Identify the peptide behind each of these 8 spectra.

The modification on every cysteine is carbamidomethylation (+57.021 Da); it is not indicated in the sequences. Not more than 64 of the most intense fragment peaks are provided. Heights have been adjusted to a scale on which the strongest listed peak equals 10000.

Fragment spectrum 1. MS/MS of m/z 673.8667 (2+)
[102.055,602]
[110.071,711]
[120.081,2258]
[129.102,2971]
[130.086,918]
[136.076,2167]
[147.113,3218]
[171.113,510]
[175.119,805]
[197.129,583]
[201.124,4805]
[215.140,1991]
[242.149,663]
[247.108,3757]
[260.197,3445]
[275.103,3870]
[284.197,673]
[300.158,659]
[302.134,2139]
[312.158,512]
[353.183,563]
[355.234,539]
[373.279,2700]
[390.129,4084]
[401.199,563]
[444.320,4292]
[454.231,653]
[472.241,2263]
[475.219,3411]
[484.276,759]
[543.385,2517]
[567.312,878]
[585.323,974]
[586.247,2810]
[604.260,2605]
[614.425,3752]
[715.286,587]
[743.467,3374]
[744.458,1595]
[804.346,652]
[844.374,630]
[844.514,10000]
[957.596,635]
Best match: (pyro)-QYDITEAVALLK, probability 99%
Modifications: cyclisation to pyroglutamate on the N-terminus; Chemical formula: C62H99N13O20; Error: +4.4 ppm
Annotation: imm E 102.055, y1-H2O 129.102, y1-NH3 130.086, imm Y 136.076, y1 147.113, AV internal 171.113, IT-H2O internal 197.129, IT internal 215.140, AVA internal 242.149, a2 247.108, y2 260.197, b2 275.103, VAL internal 284.197, TEA internal 302.134, AVAL internal 355.234, y3 373.279, b3 390.129, y4 444.320, y5 543.385, b5-H2O 586.247, b5 604.260, y6 614.425, b6-H2O 715.286, y7 743.467, b7 804.346, y8 844.514, y9 957.596

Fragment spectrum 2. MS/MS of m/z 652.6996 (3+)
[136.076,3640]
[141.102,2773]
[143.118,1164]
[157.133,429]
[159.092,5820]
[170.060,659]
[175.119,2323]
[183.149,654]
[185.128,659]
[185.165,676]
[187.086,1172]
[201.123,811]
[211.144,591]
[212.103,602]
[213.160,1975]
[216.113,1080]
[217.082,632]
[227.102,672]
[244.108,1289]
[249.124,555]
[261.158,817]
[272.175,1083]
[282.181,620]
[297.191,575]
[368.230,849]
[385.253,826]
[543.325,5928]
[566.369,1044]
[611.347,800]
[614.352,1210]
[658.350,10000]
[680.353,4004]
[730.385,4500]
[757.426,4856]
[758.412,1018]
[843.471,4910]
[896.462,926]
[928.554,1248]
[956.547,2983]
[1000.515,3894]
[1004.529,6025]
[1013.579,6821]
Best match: FIRPSELIGWVDGTPLR, probability 90%
Modifications: none; Chemical formula: C91H142N24O24; Error: +7.2 ppm
Annotation: imm W 159.092, y1 175.119, PL-CO internal 183.149, PL internal 211.144, GW-CO internal 216.113, SE internal 217.082, GW internal 244.108, b2 261.158, y3-NH3 368.230, y3 385.253, y5 543.325, y6 658.350, b6 730.385, y7 757.426, b7 843.471, a8 928.554, b8 956.547, y9 1000.515, b9 1013.579

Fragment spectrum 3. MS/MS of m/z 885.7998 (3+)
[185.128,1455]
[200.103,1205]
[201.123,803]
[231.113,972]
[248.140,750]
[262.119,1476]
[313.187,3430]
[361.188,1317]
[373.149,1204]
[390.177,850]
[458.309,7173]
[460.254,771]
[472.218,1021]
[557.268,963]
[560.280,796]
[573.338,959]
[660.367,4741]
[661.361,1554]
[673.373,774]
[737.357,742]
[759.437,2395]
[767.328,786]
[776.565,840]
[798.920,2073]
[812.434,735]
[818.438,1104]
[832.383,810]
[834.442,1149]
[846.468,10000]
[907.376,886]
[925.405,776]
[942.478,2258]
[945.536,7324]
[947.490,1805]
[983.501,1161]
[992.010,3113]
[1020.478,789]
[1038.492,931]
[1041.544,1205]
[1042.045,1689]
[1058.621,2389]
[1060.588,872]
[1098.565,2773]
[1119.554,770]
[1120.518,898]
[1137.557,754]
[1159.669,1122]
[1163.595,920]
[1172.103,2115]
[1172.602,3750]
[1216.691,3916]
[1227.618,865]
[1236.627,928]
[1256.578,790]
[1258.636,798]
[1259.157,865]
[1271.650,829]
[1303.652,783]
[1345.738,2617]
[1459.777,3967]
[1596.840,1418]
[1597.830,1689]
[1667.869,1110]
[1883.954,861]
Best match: IAQFNVVSEAHNEGTIVSVSDGIIR, probability 99%
Modifications: none; Chemical formula: C115H187N33O39; Error: +4.2 ppm
Annotation: b2 185.128, AQ internal 200.103, FN internal 262.119, b3 313.187, FNV internal 361.188, QFN internal 390.177, y4 458.309, b4 460.254, b5-NH3 557.268, y5 573.338, y6 660.367, b6 673.373, y7 759.437, y15 2+ 798.920, y16 2+ 834.442, y8 846.468, y18 2+ 942.478, y9 945.536, y19-NH3 2+ 983.501, y19 2+ 992.010, y20 2+ 1041.544, y20 2+ isotope 1042.045, y10 1058.621, y21 2+ 1098.565, y11 1159.669, y22-NH3 2+ 1163.595, y22 2+ 1172.103, y22 2+ isotope 1172.602, y12 1216.691, y23-NH3 2+ 1227.618, y24 2+ 1271.650, y13 1345.738, y14 1459.777, y15 1596.840, y15 isotope 1597.830, y16 1667.869, y18 1883.954

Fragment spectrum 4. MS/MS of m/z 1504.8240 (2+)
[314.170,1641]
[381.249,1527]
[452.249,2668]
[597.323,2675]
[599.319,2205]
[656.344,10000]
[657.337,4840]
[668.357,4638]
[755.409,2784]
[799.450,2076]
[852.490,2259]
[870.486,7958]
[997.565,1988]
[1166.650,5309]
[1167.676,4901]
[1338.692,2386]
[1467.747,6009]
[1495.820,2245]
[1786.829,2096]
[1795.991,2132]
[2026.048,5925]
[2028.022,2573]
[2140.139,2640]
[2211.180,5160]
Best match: LALESTLAAITESLKEGDAVQLVGFGTFK, probability 90%
Modifications: none; Chemical formula: C136H222N32O44; Error: +7.2 ppm
Annotation: ALE internal 314.170, y4 452.249, b6-H2O 597.323, y5 599.319, y6 656.344, y7 755.409, b8 799.450, b9-H2O 852.490, b9 870.486, y11 1166.650, y13 1338.692, y14 1467.747, precursor-H2O 2+ 1495.820, y17 1795.991, y19 2026.048

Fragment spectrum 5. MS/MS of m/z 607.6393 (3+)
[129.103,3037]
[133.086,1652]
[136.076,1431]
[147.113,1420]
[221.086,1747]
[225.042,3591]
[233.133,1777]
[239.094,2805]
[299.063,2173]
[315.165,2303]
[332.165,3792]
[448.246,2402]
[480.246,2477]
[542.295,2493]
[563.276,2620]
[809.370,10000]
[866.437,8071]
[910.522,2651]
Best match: M(ox)IAPILDEIAEEFEGK, probability 90%
Modifications: oxidation on M1; Chemical formula: C81H129N17O28S; Error: +2.6 ppm
Annotation: y1-H2O 129.103, y1 147.113, a2 233.133, y3-H2O 315.165, b3 332.165, y4 480.246, y7 809.370

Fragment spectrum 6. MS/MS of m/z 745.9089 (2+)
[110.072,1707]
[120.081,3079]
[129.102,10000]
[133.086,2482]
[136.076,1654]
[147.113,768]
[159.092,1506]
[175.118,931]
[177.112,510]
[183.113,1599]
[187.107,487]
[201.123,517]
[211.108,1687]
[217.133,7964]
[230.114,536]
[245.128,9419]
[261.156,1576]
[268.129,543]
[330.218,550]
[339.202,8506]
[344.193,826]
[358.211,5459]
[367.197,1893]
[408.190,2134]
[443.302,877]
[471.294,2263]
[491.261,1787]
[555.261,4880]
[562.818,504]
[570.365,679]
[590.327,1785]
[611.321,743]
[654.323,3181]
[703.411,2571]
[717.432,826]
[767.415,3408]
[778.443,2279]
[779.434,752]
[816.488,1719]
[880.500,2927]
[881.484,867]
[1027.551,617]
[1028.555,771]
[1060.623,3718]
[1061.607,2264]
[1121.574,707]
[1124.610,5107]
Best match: (pyro)-QVGVPFIIVFM(ox)NK, probability 99%
Modifications: cyclisation to pyroglutamate on the N-terminus and oxidation on M11; Chemical formula: C72H111N15O17S; Error: +2.0 ppm
Annotation: imm F 120.081, y1-H2O 129.102, y1 147.113, a2 183.113, b2 211.108, y2 261.156, b3 268.129, a4 339.202, y3-CH4SO 344.193, PFI internal 358.211, b4 367.197, y3 408.190, PFII internal 471.294, y4-CH4SO 491.261, y4 555.261, y9 2+ 562.818, PFIIV internal 570.365, y5-CH4SO 590.327, b6 611.321, y5 654.323, y6-CH4SO 703.411, PFIIVF internal 717.432, y6 767.415, y7 880.500, y8 1027.551, y8 isotope 1028.555, y9-CH4SO 1060.623, y9 1124.610

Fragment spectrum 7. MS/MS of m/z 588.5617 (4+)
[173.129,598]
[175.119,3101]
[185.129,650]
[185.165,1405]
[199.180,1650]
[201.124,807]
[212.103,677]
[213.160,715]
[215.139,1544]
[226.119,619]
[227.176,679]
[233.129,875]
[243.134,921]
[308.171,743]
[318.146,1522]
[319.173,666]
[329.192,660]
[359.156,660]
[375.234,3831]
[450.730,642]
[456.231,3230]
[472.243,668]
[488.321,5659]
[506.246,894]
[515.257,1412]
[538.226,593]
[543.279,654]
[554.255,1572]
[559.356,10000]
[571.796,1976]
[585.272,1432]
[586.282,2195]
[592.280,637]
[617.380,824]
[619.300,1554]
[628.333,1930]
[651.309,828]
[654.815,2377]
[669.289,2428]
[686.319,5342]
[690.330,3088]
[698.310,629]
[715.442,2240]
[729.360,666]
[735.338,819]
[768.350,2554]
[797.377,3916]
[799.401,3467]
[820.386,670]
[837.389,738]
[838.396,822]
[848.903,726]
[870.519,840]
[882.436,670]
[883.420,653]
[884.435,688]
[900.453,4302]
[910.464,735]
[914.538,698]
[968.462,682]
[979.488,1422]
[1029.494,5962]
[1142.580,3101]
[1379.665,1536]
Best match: VKQDDPNLSVIIETLTEHGSR, probability 99%
Modifications: none; Chemical formula: C100H167N29O36; Error: +2.1 ppm
Annotation: LS-CO internal 173.129, y1 175.119, VI-CO internal 185.165, II-CO internal 199.180, LS internal 201.124, PN internal 212.103, VI internal 213.160, TL internal 215.139, II internal 227.176, IE internal 243.134, y3 319.173, y8 2+ 450.730, y4 456.231, y9-H2O 2+ 506.246, y9 2+ 515.257, y10 2+ 571.796, y5 585.272, b5 586.282, y11 2+ 628.333, y6-NH3 669.289, y6 686.319, b7 797.377, y7 799.401, y8-H2O 882.436, y8-NH3 883.420, y8 900.453, b8 910.464, b9-H2O 979.488, y9 1029.494, y10 1142.580

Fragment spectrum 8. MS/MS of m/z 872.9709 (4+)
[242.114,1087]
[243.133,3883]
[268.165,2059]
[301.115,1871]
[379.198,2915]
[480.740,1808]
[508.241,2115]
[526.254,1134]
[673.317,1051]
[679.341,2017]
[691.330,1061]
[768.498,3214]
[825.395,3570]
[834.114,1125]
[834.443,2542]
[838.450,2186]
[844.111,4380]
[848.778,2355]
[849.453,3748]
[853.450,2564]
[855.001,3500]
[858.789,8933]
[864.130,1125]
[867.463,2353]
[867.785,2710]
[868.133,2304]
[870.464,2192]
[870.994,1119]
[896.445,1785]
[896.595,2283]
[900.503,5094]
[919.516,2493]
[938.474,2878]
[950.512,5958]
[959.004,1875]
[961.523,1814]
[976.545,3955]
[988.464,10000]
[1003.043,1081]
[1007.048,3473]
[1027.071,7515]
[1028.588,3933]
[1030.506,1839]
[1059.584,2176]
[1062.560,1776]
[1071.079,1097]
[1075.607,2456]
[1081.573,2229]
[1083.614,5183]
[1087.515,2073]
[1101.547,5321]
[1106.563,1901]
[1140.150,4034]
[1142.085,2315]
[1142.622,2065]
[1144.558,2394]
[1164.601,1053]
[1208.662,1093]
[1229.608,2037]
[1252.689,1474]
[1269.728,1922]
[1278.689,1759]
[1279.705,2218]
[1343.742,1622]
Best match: ELATEFLENYLLTNEGLADVNKDKPLGAVALK, probability 90%
Modifications: none; Chemical formula: C157H254N38O51; Error: +2.7 ppm
Annotation: b2 243.133, PLG internal 268.165, NEG internal 301.115, b5-H2O 526.254, b6-H2O 673.317, b6 691.330, y8 768.498, y17 2+ 855.001, y9 896.595, y18 2+ 919.516, y19 2+ 976.545, y20 2+ 1027.071, y21 2+ 1083.614, y22 2+ 1140.150

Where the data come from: Proteins were proteolysed with trypsin. MS instrument: Q Exactive HF | fragmentation: HCD.